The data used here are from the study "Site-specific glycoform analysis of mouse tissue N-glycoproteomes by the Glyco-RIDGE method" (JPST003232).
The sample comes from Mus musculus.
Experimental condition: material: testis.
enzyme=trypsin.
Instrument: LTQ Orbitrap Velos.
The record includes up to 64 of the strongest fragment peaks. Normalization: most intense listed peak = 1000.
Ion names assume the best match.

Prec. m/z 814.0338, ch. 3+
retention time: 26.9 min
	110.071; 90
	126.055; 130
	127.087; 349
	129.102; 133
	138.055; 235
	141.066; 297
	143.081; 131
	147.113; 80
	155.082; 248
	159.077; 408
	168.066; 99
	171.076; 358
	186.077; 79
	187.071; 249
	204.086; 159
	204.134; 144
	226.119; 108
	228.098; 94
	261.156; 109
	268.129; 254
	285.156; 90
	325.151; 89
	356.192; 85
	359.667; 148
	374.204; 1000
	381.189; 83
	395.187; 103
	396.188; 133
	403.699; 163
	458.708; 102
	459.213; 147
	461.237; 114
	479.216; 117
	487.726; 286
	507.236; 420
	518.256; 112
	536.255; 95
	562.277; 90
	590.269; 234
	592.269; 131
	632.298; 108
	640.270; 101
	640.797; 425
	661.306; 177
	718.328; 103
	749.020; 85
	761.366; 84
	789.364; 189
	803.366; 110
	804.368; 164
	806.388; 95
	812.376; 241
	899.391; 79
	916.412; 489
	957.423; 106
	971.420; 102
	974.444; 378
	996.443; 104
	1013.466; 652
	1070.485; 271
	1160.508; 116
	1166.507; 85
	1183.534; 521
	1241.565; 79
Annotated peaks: 110.071 immonium H, 127.087 internal-GP-CO, 129.102 y1-H2O, 143.081 internal-P(ox)G-CO, 147.113 y1, 155.082 internal-GP, 159.077 a2, 171.076 internal-P(ox)G, 187.071 b2, 204.134 y2, 226.119 internal-PQ, 228.098 internal-P(ox)GG, 261.156 y3, 268.129 internal-P(ox)GP, 325.151 internal-GPP(ox)G, 356.192 y4-H2O, 374.204 y4, 396.188 internal-P(ox)GPQ, 458.708 y10(2+), 461.237 y5, 479.216 b11-H2O(2+), 507.236 y11(2+), 518.256 y6, 590.269 internal-P(ox)GPQGH, 592.269 y13(2+), 632.298 y7, 640.797 y14(2+), 803.366 y9, 899.391 y10-NH3, 916.412 y10, 957.423 b11-H2O, 996.443 y11-NH3, 1013.466 y11, 1070.485 y12, 1160.508 b13, 1166.507 y13-NH3, 1183.534 y13
Shortlist:
- GEP(ox)GPQGHAGAQGPP(ox)GPP(ox)GNNGSP(ox)GGK: favoured, 70%
- something else: outside chance, 30%